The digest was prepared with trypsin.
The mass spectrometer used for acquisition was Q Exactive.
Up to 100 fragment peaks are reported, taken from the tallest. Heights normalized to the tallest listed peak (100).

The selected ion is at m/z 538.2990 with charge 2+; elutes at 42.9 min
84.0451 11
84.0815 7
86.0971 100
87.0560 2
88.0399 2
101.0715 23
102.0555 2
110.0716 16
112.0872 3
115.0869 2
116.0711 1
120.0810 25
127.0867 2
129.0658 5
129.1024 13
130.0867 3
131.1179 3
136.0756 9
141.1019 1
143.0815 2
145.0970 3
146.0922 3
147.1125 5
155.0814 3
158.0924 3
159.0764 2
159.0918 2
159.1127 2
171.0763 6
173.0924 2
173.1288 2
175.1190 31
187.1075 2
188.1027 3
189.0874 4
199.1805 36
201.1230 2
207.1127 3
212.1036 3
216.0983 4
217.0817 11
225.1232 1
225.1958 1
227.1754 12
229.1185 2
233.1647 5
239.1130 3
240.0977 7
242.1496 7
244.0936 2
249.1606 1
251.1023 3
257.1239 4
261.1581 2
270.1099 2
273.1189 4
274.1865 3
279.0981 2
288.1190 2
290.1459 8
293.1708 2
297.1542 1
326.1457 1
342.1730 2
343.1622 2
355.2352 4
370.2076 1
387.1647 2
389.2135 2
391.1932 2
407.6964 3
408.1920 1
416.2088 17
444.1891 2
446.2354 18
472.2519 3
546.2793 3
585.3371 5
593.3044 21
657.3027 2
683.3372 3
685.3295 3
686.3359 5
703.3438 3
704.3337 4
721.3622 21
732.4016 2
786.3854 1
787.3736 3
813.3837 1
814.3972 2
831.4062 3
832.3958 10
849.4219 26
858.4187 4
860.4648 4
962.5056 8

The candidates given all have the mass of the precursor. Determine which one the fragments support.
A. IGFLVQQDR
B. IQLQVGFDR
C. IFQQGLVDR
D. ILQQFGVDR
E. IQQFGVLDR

D - ILQQFGVDR. Count the b and y ions that match: 3 for A, 8 for B, 5 for C, 11 for D and 5 for E.

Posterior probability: 99%
Peak annotations: 175.12 y1 | 290.15 y2 | 389.21 y3 | 446.24 y4 | 593.30 y5 | 297.15 y5 2+ | 721.36 y6 | 849.42 y7 | 962.51 y8 | 227.18 b2 | 355.24 b3 | 158.09 y1-NH3 | 273.12 y2-NH3 | 704.33 y6-NH3 | 831.41 y7-H2O | 832.40 y7-NH3 | 416.21 y7-H2O 2+ | 199.18 a2 | 242.15 int LQ | 257.12 int QQ | 370.21 int LQQ | 84.05 Imm-Q-NH3 | 86.10 Imm-L/I | 88.04 Imm-D | 101.07 Imm-Q | 112.09 Imm-R-NH3 | 120.08 Imm-F